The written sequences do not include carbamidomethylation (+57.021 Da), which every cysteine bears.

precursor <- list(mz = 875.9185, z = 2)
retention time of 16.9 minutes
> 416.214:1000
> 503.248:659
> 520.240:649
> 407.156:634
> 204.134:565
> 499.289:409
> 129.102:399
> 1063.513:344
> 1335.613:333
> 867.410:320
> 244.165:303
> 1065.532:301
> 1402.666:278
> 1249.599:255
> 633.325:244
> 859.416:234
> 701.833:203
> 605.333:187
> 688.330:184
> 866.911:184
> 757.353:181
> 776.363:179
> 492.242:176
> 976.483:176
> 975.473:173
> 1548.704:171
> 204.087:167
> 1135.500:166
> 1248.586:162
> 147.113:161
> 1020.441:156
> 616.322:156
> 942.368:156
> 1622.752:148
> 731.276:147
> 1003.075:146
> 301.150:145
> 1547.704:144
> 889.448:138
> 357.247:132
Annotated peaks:
mz,ion
147.113,y1
204.134,y2
416.214,y4
503.248,y5
616.322,y6
776.363,y7
889.448,y8
976.483,y9
1063.513,y10
1249.599,y12
1622.752,y16
301.150,b3
688.330,b7
975.473,b10
1135.500,b11
1248.586,b12
1335.613,b13
1547.704,b15
129.102,y1-18
1548.704,y15-17
757.353,b8-18
866.911,p-18^2+
867.410,p-17^2+
Matches:
- KGDNSSVSSLCISPDGK 0.99
Theoretical neutral mass: 1749.8203 Da
Error: +1.2 ppm
Explained intensity: 58%
Protein: WD repeat-containing protein 43 (WDR43, Q15061)
Protein positions: 165-181
Organism: Homo sapiens
Residues the ladder does not order: G2-D3, N4-S5, S6-V7, P14-D15

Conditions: The sample analysed here came from Homo sapiens. Sample details: run type: fraction series; strain: Hep3B; material: cells; health: hepatocellular carcinoma; method: Q Exactive, data-dependent LC-MS/MS; fraction: fraction 24. The fragmentation method was HCD.